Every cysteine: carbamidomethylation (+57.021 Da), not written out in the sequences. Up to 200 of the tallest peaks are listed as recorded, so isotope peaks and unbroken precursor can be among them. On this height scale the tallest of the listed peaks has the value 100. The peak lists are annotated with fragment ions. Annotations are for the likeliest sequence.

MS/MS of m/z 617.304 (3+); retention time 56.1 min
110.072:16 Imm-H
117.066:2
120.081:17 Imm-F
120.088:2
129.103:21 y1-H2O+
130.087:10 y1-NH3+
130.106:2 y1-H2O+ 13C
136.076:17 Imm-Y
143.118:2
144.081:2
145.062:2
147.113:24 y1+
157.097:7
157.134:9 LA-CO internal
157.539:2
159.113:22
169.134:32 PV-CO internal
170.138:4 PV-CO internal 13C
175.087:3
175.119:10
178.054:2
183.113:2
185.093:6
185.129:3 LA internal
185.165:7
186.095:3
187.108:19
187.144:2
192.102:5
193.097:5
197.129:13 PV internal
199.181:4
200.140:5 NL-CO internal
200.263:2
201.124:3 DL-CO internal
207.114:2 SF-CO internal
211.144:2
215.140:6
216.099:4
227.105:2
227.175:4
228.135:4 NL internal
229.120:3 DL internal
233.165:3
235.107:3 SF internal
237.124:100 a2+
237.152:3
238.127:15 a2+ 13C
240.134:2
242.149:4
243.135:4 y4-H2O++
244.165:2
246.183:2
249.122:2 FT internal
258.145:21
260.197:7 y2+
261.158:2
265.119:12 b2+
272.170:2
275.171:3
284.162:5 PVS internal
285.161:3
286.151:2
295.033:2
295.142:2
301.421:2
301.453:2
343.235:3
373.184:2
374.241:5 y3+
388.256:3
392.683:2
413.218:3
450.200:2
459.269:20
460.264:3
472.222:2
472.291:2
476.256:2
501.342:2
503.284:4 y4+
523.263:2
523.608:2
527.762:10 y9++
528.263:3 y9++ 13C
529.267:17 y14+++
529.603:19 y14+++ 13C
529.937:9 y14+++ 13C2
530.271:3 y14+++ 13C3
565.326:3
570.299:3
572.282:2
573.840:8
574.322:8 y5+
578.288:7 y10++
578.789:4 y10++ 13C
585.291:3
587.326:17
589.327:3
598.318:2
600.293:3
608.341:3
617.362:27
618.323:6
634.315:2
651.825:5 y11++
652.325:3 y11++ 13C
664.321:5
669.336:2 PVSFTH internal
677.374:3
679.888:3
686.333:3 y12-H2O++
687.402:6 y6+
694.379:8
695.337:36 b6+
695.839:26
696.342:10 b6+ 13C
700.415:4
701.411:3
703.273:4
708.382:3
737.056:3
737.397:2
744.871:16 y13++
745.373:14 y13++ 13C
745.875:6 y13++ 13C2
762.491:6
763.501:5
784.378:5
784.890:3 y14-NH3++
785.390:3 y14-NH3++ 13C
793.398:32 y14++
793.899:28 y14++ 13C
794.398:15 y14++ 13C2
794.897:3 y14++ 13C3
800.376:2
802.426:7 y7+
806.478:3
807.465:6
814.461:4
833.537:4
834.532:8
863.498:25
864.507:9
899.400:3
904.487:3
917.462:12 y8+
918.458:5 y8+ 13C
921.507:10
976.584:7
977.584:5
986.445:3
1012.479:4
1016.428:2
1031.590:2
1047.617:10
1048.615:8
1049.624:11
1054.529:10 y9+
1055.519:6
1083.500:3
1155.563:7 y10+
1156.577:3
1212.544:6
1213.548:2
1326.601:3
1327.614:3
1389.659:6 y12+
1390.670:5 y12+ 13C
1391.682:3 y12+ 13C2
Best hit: TYPVSFTHDDLAENLK [0.99]
PTMs: none
Formula: C83H124N20O28
Share of listed intensity explained: 55%
Backbone bonds with an ion: 14 of 15
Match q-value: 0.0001
Protein: UDP-glucuronosyltransferase (ugt1a1, F1QAF6)
Residues: 76-91
Taxon: Danio rerio
Residues the ladder does not order: T1-Y2
Looks chimeric with: SVALGGTFIIQK (2+, m/z 617.36): 187.108 b2+, 258.145 b3+, 275.171 y2+, 388.256 y3+, 501.342 y4+, 806.478 y7+, 863.498 y8+, 976.584 y9+, 1047.617 y10+

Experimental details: Taxon: Danio rerio. Experimental condition: material: gastrointestinal tract. Peptides were produced with trypsin as the protease. Acquisition: HCD on Q Exactive HF.